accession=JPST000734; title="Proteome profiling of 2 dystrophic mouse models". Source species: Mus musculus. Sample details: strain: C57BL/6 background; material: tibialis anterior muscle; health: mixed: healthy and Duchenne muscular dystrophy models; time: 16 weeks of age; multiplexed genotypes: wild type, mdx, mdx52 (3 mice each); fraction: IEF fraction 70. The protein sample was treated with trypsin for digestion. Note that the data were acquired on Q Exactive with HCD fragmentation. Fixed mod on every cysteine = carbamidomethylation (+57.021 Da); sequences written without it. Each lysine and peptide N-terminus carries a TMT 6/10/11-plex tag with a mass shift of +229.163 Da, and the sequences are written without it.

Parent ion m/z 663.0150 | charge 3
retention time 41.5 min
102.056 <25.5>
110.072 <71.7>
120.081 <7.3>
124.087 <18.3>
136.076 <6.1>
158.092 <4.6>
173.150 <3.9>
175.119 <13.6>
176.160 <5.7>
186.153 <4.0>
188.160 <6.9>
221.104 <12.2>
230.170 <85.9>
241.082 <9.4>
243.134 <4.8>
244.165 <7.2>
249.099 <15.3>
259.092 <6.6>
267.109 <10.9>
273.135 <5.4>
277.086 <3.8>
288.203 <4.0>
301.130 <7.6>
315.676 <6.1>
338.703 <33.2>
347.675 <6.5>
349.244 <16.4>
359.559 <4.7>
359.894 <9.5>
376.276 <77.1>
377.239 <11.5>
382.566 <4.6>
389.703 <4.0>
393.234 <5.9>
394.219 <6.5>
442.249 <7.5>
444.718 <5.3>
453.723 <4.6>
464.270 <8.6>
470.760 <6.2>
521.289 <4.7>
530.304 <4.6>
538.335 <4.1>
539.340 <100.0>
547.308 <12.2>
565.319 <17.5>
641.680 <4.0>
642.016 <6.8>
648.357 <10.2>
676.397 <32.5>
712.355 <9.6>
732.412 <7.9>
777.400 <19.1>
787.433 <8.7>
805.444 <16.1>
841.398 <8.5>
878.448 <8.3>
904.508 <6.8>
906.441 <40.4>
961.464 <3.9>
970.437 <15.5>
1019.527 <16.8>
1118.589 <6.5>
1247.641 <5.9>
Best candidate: FSTM[+15.9949]EELVEHYK - 99%
Modifications: oxidation on M4 | Formula: C84[13C]8H141N17[15N]2O27S | Precursor mass error: +2.9 ppm | Intensity explained: 81% | Cleavages seen: 11 of 11 | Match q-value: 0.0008
Marked peaks:
102.056 imm. E
110.072 imm. H
120.081 imm. F
136.076 imm. Y
230.170 intact tag
241.082 int(EE-H2O)
243.134 int(EL)
249.099 int(EH-H2O)
259.092 int(EE)
267.109 int(EH)
273.135 int(HY-CO)
277.086 int(M[+15.9949]E)
301.130 int(HY)
338.703 y3²⁺
349.244 a1
376.276 y1
377.239 b1
394.219 y4-H2O²⁺
464.270 b2
539.340 y2
547.308 b3-H2O
565.319 b3
641.680 prec-CH4SO³⁺
642.016 prec-CH4SO³⁺ M+1
648.357 b4-CH4SO
676.397 y3
712.355 b4
777.400 b5-CH4SO
787.433 y4-H2O
805.444 y4
841.398 b5
904.508 y5
906.441 b6-CH4SO
970.437 b6
1019.527 b7-CH4SO
1118.589 b8-CH4SO
1247.641 b9-CH4SO